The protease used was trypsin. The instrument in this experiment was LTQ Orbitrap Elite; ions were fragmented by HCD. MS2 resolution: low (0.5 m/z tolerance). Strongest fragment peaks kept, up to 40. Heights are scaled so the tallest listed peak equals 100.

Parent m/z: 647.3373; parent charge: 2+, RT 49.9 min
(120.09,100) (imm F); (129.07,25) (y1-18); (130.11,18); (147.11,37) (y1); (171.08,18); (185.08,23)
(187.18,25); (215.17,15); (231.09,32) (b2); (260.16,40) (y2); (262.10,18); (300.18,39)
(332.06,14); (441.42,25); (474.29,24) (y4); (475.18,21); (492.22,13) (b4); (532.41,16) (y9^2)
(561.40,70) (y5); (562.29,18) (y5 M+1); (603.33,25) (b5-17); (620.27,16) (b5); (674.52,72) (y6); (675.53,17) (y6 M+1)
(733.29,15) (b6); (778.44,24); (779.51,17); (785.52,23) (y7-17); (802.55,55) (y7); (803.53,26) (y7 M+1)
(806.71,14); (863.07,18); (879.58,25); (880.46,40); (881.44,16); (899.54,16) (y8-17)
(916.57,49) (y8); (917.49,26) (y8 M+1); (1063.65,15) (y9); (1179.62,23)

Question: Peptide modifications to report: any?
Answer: No, nothing to report.

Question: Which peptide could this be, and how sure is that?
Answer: DDFNQLSTILK
Reliability: confident

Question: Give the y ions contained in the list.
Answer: y1, y2, y4, y5, y6, y7, y8 and y9.